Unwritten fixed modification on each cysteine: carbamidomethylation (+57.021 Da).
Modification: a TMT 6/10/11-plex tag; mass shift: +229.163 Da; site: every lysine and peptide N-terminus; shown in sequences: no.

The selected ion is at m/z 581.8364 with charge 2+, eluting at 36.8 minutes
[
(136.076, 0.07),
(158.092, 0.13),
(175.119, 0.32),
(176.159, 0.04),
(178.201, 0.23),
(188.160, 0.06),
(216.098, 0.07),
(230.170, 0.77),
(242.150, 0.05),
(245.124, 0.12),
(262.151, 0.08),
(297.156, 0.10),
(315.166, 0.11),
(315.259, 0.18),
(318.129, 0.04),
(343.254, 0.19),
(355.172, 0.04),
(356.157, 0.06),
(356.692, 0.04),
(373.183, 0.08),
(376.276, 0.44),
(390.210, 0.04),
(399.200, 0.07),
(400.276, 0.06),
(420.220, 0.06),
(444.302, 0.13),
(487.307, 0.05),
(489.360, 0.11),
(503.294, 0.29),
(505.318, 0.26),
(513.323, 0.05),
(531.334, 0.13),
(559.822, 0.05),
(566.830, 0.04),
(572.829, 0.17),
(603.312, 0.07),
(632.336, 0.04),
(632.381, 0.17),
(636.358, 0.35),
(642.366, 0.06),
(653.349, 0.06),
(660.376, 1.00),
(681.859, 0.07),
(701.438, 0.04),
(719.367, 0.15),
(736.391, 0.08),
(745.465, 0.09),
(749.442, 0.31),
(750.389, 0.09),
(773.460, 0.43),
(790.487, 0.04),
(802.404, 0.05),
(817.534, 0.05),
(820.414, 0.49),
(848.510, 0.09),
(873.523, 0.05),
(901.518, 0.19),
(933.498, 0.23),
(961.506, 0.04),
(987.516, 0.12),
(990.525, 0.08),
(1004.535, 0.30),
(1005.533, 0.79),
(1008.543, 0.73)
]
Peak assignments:
y1	175.12
y2	262.15
y3	390.21
y4	503.29
y5	632.34
y6	719.37
y7	820.41
b1	343.25
b2	444.30
b3	531.33
b4	660.38
b5	773.46
b6	901.52
y1-NH3	158.09
y2-NH3	245.12
y3-NH3	373.18
y7-H2O	802.40
b3-H2O	513.32
b4-H2O	642.37
a1	315.26
a4	632.38
a5	745.47
a6	873.52
precursor-H2O++	572.83
TSE internal	318.13
whole tag	230.17
Leading candidate: LTSEIQSR
Est. probability: 99%
Precursor mass error: +2.2 ppm; Matched intensity: 50%; Bond coverage: 7 of 7; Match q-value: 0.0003; Protein: N-alpha-acetyltransferase 25, NatB auxiliary subunit (Naa25, Q8BWZ3); Precursor neutral mass: 1161.658 Da; Order taken from the database: none

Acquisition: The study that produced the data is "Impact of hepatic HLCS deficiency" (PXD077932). The material is from Mus musculus. The proteins underwent trypsin digestion. Fragmentation by HCD; spectra measured on Orbitrap Fusion Lumos.